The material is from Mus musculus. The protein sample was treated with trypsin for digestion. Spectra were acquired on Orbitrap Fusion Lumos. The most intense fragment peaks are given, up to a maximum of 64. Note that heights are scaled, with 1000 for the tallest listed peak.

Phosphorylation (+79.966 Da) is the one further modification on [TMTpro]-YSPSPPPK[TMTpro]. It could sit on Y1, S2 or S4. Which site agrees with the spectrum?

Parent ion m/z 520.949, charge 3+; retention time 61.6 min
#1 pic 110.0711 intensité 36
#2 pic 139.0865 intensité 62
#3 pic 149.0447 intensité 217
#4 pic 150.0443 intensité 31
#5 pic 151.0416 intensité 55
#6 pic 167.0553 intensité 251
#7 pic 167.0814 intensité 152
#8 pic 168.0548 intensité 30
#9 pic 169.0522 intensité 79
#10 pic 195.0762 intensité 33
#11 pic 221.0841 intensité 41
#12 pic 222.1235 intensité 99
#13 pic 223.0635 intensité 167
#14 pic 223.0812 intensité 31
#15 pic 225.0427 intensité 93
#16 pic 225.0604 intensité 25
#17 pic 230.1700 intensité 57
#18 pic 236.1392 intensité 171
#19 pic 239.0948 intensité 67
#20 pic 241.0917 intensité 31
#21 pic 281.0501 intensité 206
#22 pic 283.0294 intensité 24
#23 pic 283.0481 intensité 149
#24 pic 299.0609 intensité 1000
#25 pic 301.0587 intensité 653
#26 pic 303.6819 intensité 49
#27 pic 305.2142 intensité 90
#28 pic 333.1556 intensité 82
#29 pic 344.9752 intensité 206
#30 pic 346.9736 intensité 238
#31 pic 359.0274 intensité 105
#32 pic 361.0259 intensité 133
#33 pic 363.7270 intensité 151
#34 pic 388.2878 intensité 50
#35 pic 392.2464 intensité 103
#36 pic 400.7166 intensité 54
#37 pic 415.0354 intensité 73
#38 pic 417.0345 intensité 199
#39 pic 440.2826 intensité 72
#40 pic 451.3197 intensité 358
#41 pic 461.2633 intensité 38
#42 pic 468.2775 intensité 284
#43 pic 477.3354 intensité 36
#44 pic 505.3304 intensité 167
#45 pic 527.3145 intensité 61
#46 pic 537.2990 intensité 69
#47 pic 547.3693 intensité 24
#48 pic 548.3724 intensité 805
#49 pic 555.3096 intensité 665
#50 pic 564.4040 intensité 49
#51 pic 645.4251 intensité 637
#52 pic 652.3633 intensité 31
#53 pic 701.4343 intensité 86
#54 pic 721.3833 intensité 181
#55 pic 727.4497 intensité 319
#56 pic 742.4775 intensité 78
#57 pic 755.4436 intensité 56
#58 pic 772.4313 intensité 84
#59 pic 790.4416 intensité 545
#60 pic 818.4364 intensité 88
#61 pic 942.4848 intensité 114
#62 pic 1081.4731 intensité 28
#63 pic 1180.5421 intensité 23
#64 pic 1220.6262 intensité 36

The position is S4, as in [TMTpro]-YSPS[Phospho]PPPK[TMTpro]. For b(2) at 555.3096 and b(3) at 652.3633, S4 gives a match and placement on S2 gives none. On the basis of b(1) at 468.2775, b(2) at 555.3096 and b(3) at 652.3633, the site that fits is S4, not Y1.

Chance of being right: 99%
Peak identities:
  305.2142 cleaved tag
  440.2826 a(1)
  451.3197 y(1)
  468.2775 b(1)
  527.3145 a(2)
  537.2990 b(2)-H2O
  548.3724 y(2)
  555.3096 b(2)
  645.4251 y(3)
  652.3633 b(3)
  721.3833 b(4)-H3PO4
  742.4775 y(4)
  818.4364 b(5)-H3PO4